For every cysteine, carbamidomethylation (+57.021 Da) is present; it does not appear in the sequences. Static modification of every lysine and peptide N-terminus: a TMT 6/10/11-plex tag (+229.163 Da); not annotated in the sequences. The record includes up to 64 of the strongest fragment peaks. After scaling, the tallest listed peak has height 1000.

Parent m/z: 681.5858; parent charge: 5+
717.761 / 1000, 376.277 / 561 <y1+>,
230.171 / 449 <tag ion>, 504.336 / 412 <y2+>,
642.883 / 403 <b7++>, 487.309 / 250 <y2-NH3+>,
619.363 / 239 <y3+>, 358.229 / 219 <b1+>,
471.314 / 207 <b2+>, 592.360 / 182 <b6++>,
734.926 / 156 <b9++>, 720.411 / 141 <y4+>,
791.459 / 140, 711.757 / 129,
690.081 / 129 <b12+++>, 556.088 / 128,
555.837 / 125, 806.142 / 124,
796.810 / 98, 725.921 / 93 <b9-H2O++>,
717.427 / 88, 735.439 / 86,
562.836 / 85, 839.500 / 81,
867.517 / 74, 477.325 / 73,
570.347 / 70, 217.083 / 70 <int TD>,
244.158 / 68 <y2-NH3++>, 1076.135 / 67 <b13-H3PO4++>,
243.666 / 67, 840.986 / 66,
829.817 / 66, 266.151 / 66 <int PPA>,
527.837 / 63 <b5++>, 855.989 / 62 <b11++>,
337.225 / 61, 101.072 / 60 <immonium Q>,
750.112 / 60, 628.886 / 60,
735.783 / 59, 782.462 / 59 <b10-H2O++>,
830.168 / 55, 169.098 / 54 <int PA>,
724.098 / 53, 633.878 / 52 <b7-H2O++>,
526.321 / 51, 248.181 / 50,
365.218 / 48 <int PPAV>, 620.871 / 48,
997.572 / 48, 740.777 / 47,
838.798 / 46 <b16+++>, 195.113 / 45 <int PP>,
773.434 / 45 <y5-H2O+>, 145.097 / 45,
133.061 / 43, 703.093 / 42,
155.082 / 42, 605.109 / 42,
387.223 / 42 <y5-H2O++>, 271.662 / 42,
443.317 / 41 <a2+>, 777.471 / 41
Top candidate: QIPEKETPSIEKT[Phospho]PPAVATDQK
Confidence in the match: about even, 50%
Alternative assignments: QIPEKET[Phospho]PSIEKTPPAVATDQK (less likely, 30%); QIPEKETPS[Phospho]IEKTPPAVATDQK (less likely, 15%)
Localization is not certain.
Source protein: Protein piccolo (Pclo, Q9QYX7)
Organism: Mus musculus

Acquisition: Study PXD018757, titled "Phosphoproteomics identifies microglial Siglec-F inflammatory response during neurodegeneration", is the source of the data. This one is from Mus musculus. The sample: method: TMT labelled, phosphopeptide enrichment, LC-MS/MS. Proteins were proteolysed with trypsin. Fragmentation mode: HCD.